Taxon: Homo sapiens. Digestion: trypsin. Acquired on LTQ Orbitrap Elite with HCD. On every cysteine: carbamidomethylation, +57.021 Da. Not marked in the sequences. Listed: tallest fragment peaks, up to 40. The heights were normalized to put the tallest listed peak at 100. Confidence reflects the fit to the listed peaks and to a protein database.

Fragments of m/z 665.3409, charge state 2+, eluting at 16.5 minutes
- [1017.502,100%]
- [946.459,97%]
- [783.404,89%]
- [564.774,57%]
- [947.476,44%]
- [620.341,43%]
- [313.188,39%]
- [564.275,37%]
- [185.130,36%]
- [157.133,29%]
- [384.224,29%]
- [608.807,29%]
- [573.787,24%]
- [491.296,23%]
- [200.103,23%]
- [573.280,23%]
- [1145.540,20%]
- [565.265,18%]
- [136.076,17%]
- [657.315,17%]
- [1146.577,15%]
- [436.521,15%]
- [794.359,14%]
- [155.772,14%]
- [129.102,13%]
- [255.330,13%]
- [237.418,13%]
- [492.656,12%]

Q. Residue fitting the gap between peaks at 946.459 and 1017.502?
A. The spacing comes out at 71.043. That corresponds to alanine (A), residue mass 71.037.

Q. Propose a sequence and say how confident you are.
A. LAQAYYESTRK
Estimated confidence: secure, 99%
Also possible: -

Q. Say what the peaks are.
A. 129.10 -> y(1)-H2O; 136.08 -> immonium Y; 157.13 -> a(2); 185.13 -> b(2); 200.10 -> internal AQ; 313.19 -> b(3); 384.22 -> b(4); 491.30 -> y(4); 564.28 -> y(9)-H2O++; 564.77 -> y(9)-NH3++; 573.28 -> y(9)++; 573.79 -> y(9)++ isotope; 608.81 -> y(10)++; 620.34 -> y(5); 783.40 -> y(6); 946.46 -> y(7); 1017.50 -> y(8); 1145.54 -> y(9)

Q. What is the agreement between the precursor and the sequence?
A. Since the calculated m/z is 665.3435, the error works out to -3.9 ppm.

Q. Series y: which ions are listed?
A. y4, y5, y6, y7, y8, y9 and y10.

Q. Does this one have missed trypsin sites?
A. 1 missed, following R10.

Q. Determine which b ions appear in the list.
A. b2, b3 and b4.